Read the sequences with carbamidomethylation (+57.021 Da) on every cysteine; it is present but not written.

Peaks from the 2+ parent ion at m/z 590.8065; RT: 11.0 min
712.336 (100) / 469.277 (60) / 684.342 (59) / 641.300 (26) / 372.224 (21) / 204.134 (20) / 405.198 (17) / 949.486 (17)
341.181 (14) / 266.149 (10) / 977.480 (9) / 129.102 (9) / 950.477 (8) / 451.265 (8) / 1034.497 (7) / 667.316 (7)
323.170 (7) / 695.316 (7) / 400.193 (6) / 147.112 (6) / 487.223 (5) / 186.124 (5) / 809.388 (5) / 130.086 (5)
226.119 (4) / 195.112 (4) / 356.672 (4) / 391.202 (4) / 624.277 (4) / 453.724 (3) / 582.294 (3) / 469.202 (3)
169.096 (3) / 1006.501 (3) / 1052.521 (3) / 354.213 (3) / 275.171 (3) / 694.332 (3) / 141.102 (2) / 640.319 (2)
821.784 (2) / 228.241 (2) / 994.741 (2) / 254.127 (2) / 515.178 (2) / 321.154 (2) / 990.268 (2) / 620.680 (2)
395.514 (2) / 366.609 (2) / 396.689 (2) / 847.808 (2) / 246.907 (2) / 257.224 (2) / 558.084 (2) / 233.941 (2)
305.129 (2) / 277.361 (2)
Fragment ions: y1-H2O (129.10) | y1-NH3 (130.09) | int. AP-CO (141.10) | y1 (147.11) | int. AP (169.10) | y2-H2O (186.12) | int. PP (195.11) | y2 (204.13) | int. PGA (226.12) | b2-NH3 (254.13) | int. APP (266.15) | y3 (275.17) | b6++ (321.15) | int. PGAP (323.17) | y4-H2O (354.21) | b7++ (356.67) | y4 (372.22) | b8-NH3++ (396.69) | b3 (400.19) | b8++ (405.20) | b9++ (453.72) | y5 (469.28) | b4 (487.22) | precursor-NH3++ (582.29) | b6-NH3 (624.28) | b6 (641.30) | a7 (684.34) | b7-H2O (694.33) | b7-NH3 (695.32) | b7 (712.34) | b8 (809.39) | a10 (949.49) | b10 (977.48) | y11-H2O (1006.50) | b11 (1034.50)
Leading candidate: RNESPGAPPAGK (confidence 99%)
Mods: none
Elemental formula: C49H81N17O17
Matched intensity: 85%

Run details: Recorded for this sample: run type: standard. Fragmented by HCD. Sample: chemically synthesised peptides.